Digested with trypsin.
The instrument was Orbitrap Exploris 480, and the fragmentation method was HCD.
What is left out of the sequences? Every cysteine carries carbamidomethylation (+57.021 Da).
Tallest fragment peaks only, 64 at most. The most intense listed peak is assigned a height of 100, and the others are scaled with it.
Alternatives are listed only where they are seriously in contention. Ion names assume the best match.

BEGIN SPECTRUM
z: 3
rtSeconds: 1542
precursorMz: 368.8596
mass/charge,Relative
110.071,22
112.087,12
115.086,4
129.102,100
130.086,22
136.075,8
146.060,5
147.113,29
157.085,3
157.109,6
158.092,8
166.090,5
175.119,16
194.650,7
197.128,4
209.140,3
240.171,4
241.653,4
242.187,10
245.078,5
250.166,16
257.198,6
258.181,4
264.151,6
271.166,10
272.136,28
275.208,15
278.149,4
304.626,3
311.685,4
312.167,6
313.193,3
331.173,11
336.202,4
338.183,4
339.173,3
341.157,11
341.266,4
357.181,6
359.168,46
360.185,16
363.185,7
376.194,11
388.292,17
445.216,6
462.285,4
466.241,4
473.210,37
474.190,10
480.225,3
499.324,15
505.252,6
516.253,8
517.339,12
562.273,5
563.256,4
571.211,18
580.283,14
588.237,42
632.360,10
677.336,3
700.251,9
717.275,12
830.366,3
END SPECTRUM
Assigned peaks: y1 +K = 147.113, y2 +K = 275.208, y3 +L = 388.292, y3(2+) = 194.650, y4 +E = 517.339, y5 +D = 632.360, b2 +RD = 272.136, b3 +S = 359.168, b4 +N = 473.210, b5 +D = 588.237, b6 +E = 717.275, b7 +L = 830.366, y1-H2O = 129.102, y1-NH3 = 130.086, y2-H2O = 257.198, y2-NH3 = 258.181, y4-H2O = 499.324, y4-H2O(2+) = 250.166, b3-H2O = 341.157, b5-NH3 = 571.211, b6-NH3 = 700.251, a3 = 331.173, a4 = 445.216, precursor-NH3(3+) = 363.185, int. LK = 242.187, int. DE = 245.078, imm R-NH3 = 112.087
Assignment: RDSNDELKK, probability 99%
PTMs: none | Chemical formula: C44H77N15O18 | Calculated monoisotopic mass: 1103.5571 Da | Precursor error: -0.1 ppm | Residues the ladder does not order: R1-D2